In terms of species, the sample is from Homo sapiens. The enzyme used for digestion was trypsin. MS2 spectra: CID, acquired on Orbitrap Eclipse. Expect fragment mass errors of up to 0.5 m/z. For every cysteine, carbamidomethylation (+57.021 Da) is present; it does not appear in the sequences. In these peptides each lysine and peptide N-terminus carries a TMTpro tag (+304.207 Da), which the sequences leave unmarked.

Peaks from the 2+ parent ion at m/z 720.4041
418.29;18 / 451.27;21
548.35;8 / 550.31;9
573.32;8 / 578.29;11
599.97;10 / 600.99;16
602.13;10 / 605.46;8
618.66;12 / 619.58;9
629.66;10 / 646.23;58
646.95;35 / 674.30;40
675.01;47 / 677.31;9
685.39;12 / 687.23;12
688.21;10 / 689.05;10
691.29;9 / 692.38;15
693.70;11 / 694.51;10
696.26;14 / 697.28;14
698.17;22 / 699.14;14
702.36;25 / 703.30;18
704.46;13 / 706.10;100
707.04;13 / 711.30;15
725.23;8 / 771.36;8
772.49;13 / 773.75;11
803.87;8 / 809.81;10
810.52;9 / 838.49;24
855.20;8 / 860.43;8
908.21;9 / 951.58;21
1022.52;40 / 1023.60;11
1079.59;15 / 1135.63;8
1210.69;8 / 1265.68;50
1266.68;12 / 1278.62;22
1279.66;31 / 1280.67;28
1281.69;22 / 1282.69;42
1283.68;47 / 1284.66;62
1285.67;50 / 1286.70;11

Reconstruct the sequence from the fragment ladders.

Precursor: m/z 720.4041; charge: 2+; neutral mass: 1438.794 Da.

Here is the b series, read from the N-terminus and starting from a proton (1.007):
b1 418.29: +417.28 = L/I with the terminal +304.21
b2 578.29: +160.00 = C(+57.02)
b3 725.23: +146.94 = F
b4 838.49: +113.26 = L/I
b5 951.58: +113.09 = L/I
b6 1079.59: +128.01 = Q
b? 1265.68: +186.09 = a gap, perhaps W, or A + D, or E + G, or S + V
From the last b ion to the whole peptide (MH+, less water): 156.11 = R

These singly charged ions give only part of the sequence: LCFLLQ{186.09}R. L stands for leucine or isoleucine, which have the same mass.

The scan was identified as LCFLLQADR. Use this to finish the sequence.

AD accounts for the 186.09 gap (calc. 186.064).
Its calculated mass is 1438.793 Da, and the precursor gives 1438.794.

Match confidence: very high
Annotated peaks: y8 = 1022.52, b1 = 418.29, b2 = 578.29, b3 = 725.23, b4 = 838.49, b5 = 951.58, b6 = 1079.59, b8 = 1265.68, a2 = 550.31, a4 = 810.52, prec-H2O++ = 711.30, y8 M+1 = 1023.60, b8 M+1 = 1266.68